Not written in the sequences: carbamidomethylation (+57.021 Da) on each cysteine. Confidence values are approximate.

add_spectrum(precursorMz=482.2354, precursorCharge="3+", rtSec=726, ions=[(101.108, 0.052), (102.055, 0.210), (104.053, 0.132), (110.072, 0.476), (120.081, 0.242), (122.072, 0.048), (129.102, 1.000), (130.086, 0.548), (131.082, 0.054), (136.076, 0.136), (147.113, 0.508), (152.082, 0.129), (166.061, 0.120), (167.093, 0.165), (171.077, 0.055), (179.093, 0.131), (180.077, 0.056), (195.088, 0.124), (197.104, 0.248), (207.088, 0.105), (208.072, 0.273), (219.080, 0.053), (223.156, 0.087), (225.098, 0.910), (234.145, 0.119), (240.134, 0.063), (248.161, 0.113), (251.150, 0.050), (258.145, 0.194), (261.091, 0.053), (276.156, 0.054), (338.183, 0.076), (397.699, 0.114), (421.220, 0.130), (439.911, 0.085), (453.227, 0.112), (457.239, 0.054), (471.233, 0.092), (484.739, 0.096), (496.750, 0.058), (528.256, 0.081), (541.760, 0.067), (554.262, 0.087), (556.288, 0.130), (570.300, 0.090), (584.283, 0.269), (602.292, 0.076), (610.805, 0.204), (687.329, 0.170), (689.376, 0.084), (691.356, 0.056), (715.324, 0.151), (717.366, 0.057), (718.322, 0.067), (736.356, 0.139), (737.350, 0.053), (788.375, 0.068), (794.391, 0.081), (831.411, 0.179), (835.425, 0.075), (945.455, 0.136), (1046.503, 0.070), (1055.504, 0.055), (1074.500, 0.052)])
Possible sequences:
1. SHIDRANFNNEK - confident
Chemical formula: C60H93N21O21
Theoretical neutral mass: 1443.6855 Da
Precursor error: -0.8 ppm
Matched intensity: 58%
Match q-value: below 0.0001
Protein match: Acylphosphatase-1 (Acyp1, P56376)
Protein positions: 74-85
Peak annotations: y1 +K at 147.113; y2 +E at 276.156; y8++ at 496.750; y9++ +D at 554.262; y10++ +I at 610.805; y11+++ +H at 453.227; b2 +SH at 225.098; b3 +I at 338.183; b7 at 794.391; b7++ at 397.699; b8++ +F at 471.233; b9 +N at 1055.504; b9++ at 528.256; y1-H2O at 129.102; y1-NH3 at 130.086; y2-H2O at 258.145; y10-NH3++ at 602.292; b2-H2O at 207.088; a2 at 197.104; internal HI-CO at 223.156; internal HI at 251.150; immonium K at 101.108; immonium E at 102.055; immonium H at 110.072; immonium F at 120.081

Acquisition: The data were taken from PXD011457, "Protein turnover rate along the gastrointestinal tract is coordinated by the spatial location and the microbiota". The biological source of the sample is Mus musculus. The sample: fraction: SAX fraction pH 11. The peptides result from digestion with trypsin. Frag. method: HCD.